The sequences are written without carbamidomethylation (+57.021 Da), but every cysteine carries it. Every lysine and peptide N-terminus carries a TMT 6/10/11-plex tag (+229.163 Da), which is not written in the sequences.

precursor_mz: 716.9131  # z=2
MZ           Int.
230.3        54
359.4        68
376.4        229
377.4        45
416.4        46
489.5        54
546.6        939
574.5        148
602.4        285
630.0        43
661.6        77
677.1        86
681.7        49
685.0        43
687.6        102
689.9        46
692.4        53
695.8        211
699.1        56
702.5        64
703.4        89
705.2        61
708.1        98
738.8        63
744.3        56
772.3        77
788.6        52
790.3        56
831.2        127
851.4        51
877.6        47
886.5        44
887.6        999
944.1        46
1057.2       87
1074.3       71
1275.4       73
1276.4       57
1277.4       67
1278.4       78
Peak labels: 887.6 (b6); 546.6 (y3); 602.4 (b3); 376.4 (y1); 574.5 (a3); 687.6 (a4); 708.1 (precursor-H2O++); 661.6 (y4); 489.5 (y2); 377.4 (y1 isotope)
Sequence: EGWIGN[+0.9840]GIK [firm]
Theoretical neutral mass: 1431.8128 Da; Error: -0.8 ppm; Matched intensity: 60%; Backbone bonds with an ion: 5 of 8; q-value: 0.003; Measured neutral mass: 1431.812 Da; Residues the ladder does not order: E1-W3, I4-G5

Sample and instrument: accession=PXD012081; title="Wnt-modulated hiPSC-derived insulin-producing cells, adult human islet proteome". The sample was prepared from Homo sapiens. Sample conditions: run type: fraction series; material: hiPSC-derived pancreatic endocrine cells and adult pancreatic islets (mixed in TMT pool); extract: basic pH reversed-phase peptide fraction. The proteins underwent trypsin digestion. Instrument used: Orbitrap Fusion. Fragmentation used: CID. MS2 resolution: low (0.5 m/z tolerance).